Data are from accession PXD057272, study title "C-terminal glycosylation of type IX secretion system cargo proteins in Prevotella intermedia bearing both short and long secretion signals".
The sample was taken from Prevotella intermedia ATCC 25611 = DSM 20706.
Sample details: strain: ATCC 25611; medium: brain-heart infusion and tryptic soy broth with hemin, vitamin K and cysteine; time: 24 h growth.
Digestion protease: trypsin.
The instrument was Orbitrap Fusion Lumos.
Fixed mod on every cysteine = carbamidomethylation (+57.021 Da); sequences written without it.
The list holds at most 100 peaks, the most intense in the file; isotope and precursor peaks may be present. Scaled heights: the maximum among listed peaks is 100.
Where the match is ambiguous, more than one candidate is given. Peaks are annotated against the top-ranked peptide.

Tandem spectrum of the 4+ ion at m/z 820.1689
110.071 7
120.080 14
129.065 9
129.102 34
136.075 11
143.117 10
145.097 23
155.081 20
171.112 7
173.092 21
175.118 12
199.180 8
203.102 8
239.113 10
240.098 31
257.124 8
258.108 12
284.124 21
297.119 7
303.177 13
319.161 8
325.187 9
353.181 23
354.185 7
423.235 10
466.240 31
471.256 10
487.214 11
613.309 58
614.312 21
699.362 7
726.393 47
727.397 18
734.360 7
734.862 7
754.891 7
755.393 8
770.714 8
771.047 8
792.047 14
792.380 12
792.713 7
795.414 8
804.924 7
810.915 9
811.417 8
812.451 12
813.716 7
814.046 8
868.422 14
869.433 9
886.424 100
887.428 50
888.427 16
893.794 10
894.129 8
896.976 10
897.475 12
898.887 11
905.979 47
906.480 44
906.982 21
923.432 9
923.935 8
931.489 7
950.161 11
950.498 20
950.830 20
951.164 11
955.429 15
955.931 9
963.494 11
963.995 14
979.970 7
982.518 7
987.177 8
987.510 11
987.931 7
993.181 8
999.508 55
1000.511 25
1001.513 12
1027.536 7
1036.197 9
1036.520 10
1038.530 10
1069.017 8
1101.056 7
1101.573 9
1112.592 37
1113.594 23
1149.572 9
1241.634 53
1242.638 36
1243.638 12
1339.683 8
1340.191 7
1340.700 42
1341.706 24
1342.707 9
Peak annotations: nothing assigned
Ranked matches: no confident match
Observed mass: 3276.646 Da